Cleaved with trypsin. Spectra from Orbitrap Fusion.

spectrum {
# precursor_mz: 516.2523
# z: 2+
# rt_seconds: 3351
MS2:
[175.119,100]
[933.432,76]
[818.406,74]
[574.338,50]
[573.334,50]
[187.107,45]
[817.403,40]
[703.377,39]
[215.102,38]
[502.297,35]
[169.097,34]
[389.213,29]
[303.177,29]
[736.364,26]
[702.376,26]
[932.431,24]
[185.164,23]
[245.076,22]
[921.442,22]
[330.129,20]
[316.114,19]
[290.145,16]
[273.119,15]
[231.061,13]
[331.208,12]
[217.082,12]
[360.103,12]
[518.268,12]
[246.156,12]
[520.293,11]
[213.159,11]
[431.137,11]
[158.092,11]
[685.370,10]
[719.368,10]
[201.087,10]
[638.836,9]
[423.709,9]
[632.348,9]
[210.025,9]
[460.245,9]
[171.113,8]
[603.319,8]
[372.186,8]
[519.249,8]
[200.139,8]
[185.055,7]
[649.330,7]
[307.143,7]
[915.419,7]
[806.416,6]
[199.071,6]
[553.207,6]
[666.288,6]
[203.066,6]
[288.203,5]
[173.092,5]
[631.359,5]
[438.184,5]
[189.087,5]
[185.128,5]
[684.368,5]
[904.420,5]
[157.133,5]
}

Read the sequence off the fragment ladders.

Neutral precursor mass: 1030.490 Da, from m/z 516.2523 at charge 2+.

The y ladder begins at 19.018 (water plus a proton) and is read from the C-terminus:
y1 175.119: +156.101 = R
y2 290.145: +115.026 = D
y3 389.213: +99.068 = V
y4 502.297: +113.084 = L/I
y5 573.334: +71.037 = A
y6 702.376: +129.042 = E
y7 817.403: +115.027 = D
y8 932.431: +115.028 = D
End of the y ladder to MH+: 99.07 = V

b ladder, read from the N-terminal end, beginning with a proton (1.007):
b2 215.102: +214.095 = perhaps D + V (order unknown)
b3 330.129: +115.027 = D

The spectrum matches VDDEALVDR, whose calculated mass is 1030.493 Da. Note that the steps do not separate L from I.

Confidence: near certain, 99%
Peak identities:
y1: 175.119
y2: 290.145
y3: 389.213
y4: 502.297
y5: 573.334
y6: 702.376
y7: 817.403
y8: 932.431
b2: 215.102
b3: 330.129
y1-17: 158.092
y2-17: 273.119
y3-17: 372.186
y6-18: 684.368
a2: 187.107
internal-DEA: 316.114
internal-DDE: 360.103
internal-DDEA: 431.137